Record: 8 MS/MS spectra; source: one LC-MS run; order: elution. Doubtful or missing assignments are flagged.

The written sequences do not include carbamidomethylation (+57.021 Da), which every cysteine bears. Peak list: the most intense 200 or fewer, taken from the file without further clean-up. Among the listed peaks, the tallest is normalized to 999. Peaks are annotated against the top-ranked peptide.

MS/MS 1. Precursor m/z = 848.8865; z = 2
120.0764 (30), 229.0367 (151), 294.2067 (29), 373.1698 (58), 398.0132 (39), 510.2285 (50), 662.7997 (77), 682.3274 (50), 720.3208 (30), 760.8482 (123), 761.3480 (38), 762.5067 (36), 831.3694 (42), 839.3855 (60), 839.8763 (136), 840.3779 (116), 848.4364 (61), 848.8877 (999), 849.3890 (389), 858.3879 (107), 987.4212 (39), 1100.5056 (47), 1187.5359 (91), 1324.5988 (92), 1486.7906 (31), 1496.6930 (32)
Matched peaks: y7 (858.3879) | y8 (987.4212) | y9 (1100.5056) | y10 (1187.5359) | y11 (1324.5988) | y11++ (662.7997) | y12++ (720.3208) | b3 (373.1698) | b4 (510.2285) | b7 (839.3855) | b12++ (760.8482) | parent-H2O++ (839.8763) | parent++ (848.8877) | b12++ 13C (761.3480) | parent-H2O++ 13C (840.3779) | parent++ 13C (849.3890)
Ranking:
  KEDHSLEHRCVESA | 99%
Precursor error: -3.0 ppm | Matched intensity: 83% | Measured neutral mass: 1695.758 Da

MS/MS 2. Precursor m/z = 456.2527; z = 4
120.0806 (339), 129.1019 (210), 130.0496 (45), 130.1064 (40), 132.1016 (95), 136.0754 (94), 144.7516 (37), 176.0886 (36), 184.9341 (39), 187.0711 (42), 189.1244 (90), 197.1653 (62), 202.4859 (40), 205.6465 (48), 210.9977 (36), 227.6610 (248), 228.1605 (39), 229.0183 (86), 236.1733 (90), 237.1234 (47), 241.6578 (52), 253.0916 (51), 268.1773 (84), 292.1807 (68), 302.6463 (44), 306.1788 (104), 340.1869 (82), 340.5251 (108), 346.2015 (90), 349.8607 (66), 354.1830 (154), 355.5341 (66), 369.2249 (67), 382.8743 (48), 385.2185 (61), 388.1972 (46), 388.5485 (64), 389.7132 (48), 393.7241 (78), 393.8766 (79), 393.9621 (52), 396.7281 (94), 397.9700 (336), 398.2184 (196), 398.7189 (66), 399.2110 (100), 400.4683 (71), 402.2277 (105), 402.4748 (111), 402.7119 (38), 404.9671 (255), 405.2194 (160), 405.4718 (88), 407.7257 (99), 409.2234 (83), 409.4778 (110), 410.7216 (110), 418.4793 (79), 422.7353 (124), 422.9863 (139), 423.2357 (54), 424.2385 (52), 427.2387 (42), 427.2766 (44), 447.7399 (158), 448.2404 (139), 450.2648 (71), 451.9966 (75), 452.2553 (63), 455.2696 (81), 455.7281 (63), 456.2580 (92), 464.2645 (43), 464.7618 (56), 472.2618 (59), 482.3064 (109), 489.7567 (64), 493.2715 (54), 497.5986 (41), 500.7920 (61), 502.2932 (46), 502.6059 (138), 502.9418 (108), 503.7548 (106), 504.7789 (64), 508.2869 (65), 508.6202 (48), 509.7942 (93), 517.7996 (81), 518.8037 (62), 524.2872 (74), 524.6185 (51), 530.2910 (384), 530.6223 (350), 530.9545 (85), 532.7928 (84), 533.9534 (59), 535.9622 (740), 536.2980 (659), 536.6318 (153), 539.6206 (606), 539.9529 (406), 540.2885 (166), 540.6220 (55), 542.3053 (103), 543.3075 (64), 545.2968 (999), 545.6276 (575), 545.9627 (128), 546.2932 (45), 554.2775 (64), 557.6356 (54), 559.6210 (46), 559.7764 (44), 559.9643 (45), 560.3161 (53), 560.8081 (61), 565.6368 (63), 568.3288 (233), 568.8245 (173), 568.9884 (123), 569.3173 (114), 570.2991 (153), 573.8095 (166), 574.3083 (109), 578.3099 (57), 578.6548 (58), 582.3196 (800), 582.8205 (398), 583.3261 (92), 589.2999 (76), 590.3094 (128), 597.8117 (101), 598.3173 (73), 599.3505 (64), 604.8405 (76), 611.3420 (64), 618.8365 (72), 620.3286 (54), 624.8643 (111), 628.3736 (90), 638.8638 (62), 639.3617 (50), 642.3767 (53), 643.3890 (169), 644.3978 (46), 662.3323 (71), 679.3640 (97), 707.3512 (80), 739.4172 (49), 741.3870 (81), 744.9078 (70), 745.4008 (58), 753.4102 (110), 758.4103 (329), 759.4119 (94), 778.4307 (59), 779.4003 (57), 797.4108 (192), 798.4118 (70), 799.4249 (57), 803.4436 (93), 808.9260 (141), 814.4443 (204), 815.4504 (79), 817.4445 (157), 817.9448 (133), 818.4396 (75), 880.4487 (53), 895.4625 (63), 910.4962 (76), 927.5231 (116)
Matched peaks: y2 (189.1244) | y6 (643.3890) | y7 (758.4103) | y8 (895.4625) | y9++ (504.7789) | y11++ (597.8117) | y12++ (662.3323) | b5 (628.3736) | b7 (814.4443) | b7++ (407.7257) | b8 (927.5231) | b8++ (464.2645) | b9++ (532.7928) | b9+++ (355.5341) | b10++ (590.3094) | b10+++ (393.8766) | b13++ (753.4102) | b13+++ (502.6059) | b14++ (817.4445) | b14+++ (545.2968) | b15+++ (578.3099) | y7-NH3 (741.3870) | y11-NH3++ (589.2999) | b2-NH3 (268.1773) | b3-NH3 (369.2249) | b4-NH3 (482.3064) | b4-NH3++ (241.6578) | b5-NH3 (611.3420) | b5-NH3++ (306.1788) | b7-NH3 (797.4108) | b7-NH3++ (399.2110) | b8-NH3 (910.4962) | b9-NH3++ (524.2872) | b13-NH3++ (744.9078) | b14-NH3++ (808.9260) | parent-NH3++++ (451.9966) | internal DLR (385.2185) | internal LRGQ (455.2696) | b13+++ 13C (502.9418) | b14+++ 13C (545.6276) | b14+++ 13C2 (545.9627) | b14+++ 13C3 (546.2932) | y11++ 13C (598.3173) | y6 13C (644.3978) | y7 13C (759.4119) | b7-NH3 13C (798.4118) | b7 13C (815.4504) | b14++ 13C (817.9448) | b14++ 13C2 (818.4396)
Ranking:
  KRTLEGELHDLRGQVA | 99%
Precursor error: -2.2 ppm | Matched intensity: 30% | Measured neutral mass: 1820.982 Da

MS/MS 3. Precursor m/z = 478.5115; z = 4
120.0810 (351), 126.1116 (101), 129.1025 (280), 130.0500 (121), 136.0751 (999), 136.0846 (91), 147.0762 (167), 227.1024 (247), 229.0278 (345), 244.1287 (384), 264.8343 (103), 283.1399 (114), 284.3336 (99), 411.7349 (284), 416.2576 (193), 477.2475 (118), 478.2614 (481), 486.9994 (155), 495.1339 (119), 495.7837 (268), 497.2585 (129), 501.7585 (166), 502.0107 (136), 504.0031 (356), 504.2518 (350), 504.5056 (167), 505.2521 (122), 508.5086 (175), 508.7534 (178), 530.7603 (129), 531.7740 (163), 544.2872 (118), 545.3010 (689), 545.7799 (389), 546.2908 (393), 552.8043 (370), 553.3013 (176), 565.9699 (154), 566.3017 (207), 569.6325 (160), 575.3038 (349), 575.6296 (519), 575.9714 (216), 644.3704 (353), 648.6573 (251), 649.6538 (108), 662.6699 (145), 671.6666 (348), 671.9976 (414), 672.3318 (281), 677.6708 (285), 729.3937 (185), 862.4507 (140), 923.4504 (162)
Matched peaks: y1 (147.0762) | y3 (416.2576) | y4 (545.3010) | y5 (644.3704) | y14+++ (575.9714) | b7++ (411.7349) | b9++ (495.7837) | b10++ (552.8043) | y1-NH3 (130.0500) | b10-NH3++ (544.2872) | internal PAN (283.1399) | imm(F) (120.0810) | imm(Y) (136.0751) | b10++ 13C (553.3013)
Ranking:
  KGRYGLFPANYVELRQ | 99%
Precursor error: +0.3 ppm | Matched intensity: 33% | Measured neutral mass: 1910.017 Da

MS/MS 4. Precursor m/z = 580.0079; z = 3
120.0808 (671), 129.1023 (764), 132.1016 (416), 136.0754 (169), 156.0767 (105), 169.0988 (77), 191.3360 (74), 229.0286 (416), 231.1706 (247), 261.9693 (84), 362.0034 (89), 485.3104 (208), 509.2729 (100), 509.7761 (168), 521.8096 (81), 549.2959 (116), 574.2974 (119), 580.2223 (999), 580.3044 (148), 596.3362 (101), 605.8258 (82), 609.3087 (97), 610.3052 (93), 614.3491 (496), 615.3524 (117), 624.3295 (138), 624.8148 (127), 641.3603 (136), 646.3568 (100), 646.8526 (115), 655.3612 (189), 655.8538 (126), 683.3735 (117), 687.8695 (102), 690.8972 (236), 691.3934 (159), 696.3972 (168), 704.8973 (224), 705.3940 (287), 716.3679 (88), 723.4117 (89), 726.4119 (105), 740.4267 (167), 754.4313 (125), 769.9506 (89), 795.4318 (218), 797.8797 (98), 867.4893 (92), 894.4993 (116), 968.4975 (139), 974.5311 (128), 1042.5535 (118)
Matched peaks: y1 (132.1016) | y2 (231.1706) | y15++ (705.3940) | b5 (485.3104) | b6 (614.3491) | b10 (968.4975) | b13++ (605.8258) | b14++ (655.3612) | b15++ (704.8973) | b16++ (754.4313) | y15-H2O++ (696.3972) | b6-H2O (596.3362) | b14-H2O++ (646.3568) | b14-NH3++ (646.8526) | b6 13C (615.3524)
Ranking:
  KTVGVEPAADGKGVVVVI | 99%
Precursor error: -1.0 ppm | Matched intensity: 31% | Measured neutral mass: 1737.002 Da

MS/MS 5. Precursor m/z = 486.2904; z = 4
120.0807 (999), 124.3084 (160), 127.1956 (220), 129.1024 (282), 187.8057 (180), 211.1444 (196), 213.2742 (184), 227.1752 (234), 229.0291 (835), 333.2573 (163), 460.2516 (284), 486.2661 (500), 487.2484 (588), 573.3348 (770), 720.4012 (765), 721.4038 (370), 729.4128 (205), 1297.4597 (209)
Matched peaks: y4 (460.2516) | y5 (573.3348) | y6 (720.4012) | b2++ (129.1024) | internal LP (211.1444) | internal LL (227.1752) | imm(F) (120.0807) | y6 13C (721.4038)
Ranking:
  KKLLPLVSDEVFIRDVA | 90%
Precursor error: +1.3 ppm | Matched intensity: 55% | Measured neutral mass: 1941.132 Da

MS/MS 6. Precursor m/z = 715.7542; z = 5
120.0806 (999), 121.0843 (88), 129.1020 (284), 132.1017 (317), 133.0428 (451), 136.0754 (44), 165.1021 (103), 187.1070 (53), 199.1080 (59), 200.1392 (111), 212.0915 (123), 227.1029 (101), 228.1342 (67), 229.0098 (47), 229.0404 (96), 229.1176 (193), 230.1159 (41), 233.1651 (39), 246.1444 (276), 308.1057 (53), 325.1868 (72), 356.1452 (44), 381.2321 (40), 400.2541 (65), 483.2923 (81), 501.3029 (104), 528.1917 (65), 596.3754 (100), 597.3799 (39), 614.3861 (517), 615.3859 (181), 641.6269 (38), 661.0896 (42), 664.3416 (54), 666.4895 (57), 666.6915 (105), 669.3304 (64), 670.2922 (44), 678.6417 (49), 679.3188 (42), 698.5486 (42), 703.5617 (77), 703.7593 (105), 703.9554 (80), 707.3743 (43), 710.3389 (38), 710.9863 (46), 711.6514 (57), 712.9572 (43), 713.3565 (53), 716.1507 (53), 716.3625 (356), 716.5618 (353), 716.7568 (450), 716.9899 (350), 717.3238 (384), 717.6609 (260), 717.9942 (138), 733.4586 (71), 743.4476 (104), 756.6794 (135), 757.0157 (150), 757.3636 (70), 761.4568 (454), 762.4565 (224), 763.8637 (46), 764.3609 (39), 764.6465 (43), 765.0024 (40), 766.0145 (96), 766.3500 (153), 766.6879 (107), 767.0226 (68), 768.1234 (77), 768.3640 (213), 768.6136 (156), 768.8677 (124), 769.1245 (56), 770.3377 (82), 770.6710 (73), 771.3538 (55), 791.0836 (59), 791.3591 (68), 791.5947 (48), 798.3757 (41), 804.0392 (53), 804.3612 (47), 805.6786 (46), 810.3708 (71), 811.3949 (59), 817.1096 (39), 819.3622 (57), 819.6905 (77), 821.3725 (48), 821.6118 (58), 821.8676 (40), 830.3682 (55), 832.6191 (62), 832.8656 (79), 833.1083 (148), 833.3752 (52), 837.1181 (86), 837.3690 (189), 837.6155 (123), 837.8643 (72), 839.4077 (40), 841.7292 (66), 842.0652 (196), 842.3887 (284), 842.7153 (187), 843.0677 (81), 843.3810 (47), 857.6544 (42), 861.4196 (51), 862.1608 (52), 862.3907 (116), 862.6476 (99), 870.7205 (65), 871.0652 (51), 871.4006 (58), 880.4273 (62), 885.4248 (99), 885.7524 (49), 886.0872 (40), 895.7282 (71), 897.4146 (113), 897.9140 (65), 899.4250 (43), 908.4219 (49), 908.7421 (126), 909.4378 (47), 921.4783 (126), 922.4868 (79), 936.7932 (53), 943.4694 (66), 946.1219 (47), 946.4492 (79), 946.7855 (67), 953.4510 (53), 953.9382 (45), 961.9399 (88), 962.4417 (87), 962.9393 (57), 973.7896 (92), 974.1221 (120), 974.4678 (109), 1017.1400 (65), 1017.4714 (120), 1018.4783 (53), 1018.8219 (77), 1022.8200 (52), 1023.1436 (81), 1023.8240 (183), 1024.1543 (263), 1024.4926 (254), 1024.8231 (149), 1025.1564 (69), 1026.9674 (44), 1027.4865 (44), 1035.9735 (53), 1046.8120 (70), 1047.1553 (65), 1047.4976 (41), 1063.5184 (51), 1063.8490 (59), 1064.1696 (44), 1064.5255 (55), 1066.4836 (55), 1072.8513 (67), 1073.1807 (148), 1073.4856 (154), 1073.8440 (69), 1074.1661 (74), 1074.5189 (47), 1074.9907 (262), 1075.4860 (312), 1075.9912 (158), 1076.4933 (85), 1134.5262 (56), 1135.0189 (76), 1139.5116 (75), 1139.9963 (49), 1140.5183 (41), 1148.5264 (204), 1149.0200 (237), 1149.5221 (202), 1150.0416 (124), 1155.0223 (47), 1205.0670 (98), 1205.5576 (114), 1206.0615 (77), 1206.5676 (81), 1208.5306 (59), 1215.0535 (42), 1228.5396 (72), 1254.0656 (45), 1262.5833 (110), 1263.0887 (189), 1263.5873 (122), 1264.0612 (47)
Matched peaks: y1 (132.1017) | y2 (246.1444) | y22+++ (885.4248) | b2 (200.1392) | b4 (400.2541) | b5 (501.3029) | b6 (614.3861) | b7 (761.4568) | b7++ (381.2321) | b8 (921.4783) | b26+++ (1023.8240) | b27+++ (1072.8513) | y2-H2O (228.1342) | y2-NH3 (229.1176) | b5-H2O (483.2923) | b6-H2O (596.3754) | b7-H2O (743.4476) | a7 (733.4586) | internal PEE (356.1452) | internal PEEGD (528.1917) | imm(F) (120.0806) | imm(C(cam)) (133.0428) | imm(F) 13C (121.0843) | b6-H2O 13C (597.3799) | b6 13C (615.3859) | b7 13C (762.4565) | y22+++ 13C (885.7524) | y22+++ 13C2 (886.0872) | b8 13C (922.4868) | b26+++ 13C (1024.1543) | b26+++ 13C2 (1024.4926) | b26+++ 13C3 (1024.8231) | b27+++ 13C (1073.1807)
Ranking:
  KASLTLFCPEEGDWKNSNLDRHNLQDFINI | 90%
Precursor error: +1.0 ppm | Matched intensity: 28% | Measured neutral mass: 3573.735 Da

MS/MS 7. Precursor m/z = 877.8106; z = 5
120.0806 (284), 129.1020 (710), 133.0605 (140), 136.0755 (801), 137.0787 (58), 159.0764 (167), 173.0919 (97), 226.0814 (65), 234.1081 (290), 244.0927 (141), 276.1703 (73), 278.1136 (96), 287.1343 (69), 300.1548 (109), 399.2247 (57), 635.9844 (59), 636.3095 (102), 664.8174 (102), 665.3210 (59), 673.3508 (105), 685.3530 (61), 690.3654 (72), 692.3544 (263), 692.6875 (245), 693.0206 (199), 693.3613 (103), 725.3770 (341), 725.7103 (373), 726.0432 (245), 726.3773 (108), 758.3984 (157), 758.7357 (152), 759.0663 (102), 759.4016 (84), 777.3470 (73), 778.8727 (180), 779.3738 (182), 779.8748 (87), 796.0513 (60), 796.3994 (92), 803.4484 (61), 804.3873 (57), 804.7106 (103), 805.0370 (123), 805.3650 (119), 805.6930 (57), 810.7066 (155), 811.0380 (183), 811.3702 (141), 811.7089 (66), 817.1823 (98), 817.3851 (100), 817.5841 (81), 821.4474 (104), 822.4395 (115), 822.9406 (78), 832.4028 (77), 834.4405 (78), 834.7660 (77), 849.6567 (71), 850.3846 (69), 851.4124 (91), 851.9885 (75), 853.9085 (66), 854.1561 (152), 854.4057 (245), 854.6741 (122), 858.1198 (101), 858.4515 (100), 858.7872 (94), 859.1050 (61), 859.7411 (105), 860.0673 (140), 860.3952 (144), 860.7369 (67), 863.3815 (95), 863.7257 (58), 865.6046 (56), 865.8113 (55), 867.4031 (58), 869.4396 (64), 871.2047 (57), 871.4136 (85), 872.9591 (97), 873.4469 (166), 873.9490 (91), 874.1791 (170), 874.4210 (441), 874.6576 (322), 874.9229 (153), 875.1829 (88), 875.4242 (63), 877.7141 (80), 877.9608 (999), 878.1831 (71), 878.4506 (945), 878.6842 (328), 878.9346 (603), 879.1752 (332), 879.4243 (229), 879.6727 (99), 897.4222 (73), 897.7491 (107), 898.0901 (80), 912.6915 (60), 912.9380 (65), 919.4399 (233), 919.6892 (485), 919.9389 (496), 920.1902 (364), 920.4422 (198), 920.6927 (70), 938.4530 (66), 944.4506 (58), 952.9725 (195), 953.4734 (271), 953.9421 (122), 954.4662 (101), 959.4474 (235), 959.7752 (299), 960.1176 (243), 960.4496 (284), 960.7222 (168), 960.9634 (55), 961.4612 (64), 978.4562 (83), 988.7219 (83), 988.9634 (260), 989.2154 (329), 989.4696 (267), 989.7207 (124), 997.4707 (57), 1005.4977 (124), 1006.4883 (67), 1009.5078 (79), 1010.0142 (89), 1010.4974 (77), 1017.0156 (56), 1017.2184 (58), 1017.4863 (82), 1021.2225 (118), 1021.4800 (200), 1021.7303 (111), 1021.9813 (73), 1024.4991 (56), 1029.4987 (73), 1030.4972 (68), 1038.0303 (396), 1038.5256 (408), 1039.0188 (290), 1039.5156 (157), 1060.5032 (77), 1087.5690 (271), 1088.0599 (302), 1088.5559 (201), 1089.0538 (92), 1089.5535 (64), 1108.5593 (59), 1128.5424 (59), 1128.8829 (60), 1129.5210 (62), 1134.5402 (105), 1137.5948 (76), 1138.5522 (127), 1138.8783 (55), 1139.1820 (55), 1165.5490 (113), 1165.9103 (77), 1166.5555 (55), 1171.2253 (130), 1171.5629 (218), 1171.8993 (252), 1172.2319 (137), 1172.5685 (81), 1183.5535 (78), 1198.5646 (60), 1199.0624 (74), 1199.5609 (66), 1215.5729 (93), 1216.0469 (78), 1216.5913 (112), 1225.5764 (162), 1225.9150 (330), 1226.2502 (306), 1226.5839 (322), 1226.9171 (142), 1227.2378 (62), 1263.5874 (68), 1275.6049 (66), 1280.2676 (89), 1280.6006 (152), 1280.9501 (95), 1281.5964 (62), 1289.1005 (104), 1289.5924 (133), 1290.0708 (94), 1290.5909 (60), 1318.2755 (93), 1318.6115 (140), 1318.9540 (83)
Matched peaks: y2 (133.0605) | y3 (234.1081) | b2 (276.1703) | b5 (690.3654) | b6 (803.4484) | b8 (1005.4977) | b9 (1134.5402) | b10++ (636.3095) | b11++ (664.8174) | b13++ (778.8727) | b31+++ (1171.2253) | b32+++ (1225.5764) | y4-H2O (287.1343) | b7-NH3 (873.4469) | b16-H2O++ (897.4222) | b18-H2O++ (1029.4987) | parent-NH3^5 (874.4210) | imm(F) (120.0806) | imm(Y) (136.0755) | imm(Y) 13C (137.0787) | b11++ 13C (665.3210) | b13++ 13C (779.3738) | b13++ 13C2 (779.8748) | b31+++ 13C (1171.5629) | b31+++ 13C2 (1171.8993) | b31+++ 13C3 (1172.2319) | b32+++ 13C (1225.9150) | b32+++ 13C2 (1226.2502) | b32+++ 13C3 (1226.5839)
Ranking:
  KFWEVISDEHGIDPTGTYHGDSDLQLDRISVYYNEATGG | 90%
Precursor error: -0.7 ppm | Matched intensity: 18% | Measured neutral mass: 4384.017 Da

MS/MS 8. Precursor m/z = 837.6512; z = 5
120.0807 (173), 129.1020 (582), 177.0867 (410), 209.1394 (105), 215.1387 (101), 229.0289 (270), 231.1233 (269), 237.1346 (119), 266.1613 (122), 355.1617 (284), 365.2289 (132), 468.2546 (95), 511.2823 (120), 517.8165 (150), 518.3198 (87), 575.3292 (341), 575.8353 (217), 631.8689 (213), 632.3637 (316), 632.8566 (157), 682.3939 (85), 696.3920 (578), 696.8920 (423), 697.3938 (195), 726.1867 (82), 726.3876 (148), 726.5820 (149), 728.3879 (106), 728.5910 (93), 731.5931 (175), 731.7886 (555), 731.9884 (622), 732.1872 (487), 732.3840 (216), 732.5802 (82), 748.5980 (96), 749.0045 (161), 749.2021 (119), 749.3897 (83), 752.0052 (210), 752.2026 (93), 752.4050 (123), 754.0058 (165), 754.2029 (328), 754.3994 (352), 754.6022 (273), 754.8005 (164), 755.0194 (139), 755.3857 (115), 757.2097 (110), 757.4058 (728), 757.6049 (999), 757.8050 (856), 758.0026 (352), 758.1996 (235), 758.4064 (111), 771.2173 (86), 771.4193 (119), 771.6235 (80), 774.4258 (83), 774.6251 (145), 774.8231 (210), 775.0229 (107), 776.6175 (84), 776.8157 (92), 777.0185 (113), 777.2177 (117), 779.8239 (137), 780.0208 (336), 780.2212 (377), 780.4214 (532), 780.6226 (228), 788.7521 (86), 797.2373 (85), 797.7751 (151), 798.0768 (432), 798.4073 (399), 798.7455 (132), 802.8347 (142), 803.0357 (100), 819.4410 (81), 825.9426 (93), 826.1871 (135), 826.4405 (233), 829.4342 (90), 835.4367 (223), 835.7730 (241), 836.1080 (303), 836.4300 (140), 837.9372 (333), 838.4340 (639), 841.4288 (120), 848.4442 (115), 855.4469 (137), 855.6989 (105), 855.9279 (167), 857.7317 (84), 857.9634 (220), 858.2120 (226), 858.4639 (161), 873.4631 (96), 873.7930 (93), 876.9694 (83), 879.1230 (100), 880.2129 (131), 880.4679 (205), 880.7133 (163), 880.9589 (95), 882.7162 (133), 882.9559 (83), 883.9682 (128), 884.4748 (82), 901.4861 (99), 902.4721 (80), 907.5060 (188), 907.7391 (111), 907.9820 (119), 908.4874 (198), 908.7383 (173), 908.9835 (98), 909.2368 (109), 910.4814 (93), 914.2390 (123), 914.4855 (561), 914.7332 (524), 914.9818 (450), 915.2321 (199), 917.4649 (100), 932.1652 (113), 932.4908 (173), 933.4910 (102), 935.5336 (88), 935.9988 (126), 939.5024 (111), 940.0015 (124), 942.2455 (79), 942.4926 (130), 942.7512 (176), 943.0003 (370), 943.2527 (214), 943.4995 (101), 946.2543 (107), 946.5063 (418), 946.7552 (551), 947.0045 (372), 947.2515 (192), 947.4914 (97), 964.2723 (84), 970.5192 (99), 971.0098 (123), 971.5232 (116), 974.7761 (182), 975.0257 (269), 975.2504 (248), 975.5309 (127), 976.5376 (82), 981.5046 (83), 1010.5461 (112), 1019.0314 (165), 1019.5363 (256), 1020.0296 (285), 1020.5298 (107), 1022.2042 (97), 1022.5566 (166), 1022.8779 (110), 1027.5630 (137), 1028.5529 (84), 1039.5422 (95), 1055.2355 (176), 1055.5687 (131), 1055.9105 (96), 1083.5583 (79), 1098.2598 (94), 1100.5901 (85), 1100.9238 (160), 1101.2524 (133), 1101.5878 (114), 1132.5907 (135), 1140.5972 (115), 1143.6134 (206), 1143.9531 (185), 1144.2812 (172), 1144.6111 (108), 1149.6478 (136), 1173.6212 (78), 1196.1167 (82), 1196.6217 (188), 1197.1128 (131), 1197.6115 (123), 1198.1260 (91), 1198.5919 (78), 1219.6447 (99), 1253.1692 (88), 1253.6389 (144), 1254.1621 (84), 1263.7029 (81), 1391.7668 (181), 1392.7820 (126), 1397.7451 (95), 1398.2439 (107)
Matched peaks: y2 (177.0867) | y7 (757.4058) | b2 (266.1613) | b3 (365.2289) | b9++ (517.8165) | b10 (1149.6478) | b10++ (575.3292) | b11++ (631.8689) | b12 (1391.7668) | b12++ (696.3920) | y14-NH3++ (841.4288) | imm(F) (120.0807) | b9++ 13C (518.3198) | b10++ 13C (575.8353) | b12++ 13C (696.8920) | b12++ 13C2 (697.3938) | b12 13C (1392.7820)
Ranking:
  KHVPRAVFVDLEPTVIDEIRNGPYRQLFHPEQLITG | 60%
  something else | 40%
Measured neutral mass: 4183.220 Da

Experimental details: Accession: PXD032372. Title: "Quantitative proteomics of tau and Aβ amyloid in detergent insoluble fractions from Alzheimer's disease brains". Species of origin: Homo sapiens. Conditions of this sample: material: frontal cortex; clinical group: Alzheimer's disease. Digestion: Lys-N. The peptide ions were fragmented by HCD; the mass spectrometer was Orbitrap Eclipse.